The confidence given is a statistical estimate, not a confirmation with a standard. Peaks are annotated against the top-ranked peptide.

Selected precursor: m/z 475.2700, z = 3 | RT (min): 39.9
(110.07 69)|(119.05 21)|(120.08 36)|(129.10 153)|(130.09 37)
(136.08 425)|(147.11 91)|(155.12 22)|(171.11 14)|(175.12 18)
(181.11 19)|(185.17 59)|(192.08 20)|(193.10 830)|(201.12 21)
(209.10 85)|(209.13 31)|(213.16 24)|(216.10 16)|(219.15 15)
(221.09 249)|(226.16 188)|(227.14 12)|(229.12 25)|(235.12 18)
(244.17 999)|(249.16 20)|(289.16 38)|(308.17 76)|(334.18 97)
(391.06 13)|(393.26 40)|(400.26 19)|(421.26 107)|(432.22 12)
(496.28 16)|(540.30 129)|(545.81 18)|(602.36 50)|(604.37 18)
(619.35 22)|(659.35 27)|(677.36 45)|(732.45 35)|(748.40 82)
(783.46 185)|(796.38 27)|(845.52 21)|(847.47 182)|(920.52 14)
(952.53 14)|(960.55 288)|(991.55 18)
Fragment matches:
147.11	y1
244.17	y2
783.46	y7
920.52	y8
991.55	y9
496.28	y9²⁺
545.81	y10²⁺
602.36	y11²⁺
221.09	b2
334.18	b3
952.53	b9
129.10	y1-H2O
130.09	y1-NH3
226.16	y2-H2O
227.14	y2-NH3
193.10	a2
171.11	int. VA
181.11	int. AH-CO
185.17	int. LV-CO
201.12	int. ID-CO
209.10	int. AH
213.16	int. LV
229.12	int. ID
235.12	int. HP
308.17	int. VAH
421.26	int. LVAH
540.30	int. PTLID
110.07	H immonium
136.08	Y immonium
Suggested sequence: GYLVAHPTLIDPK
How sure: very high
Modifications: none
Molecular formula: C67H106N16O18
Monoisotopic mass: 1422.7871 Da
Explained intensity: 79%
Measured neutral mass: 1422.788 Da
Stretches of unproven order: G1-Y2, P7-L9, I10-D11

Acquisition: This one is from Homo sapiens. Protease: trypsin. Peptide fragmentation: HCD.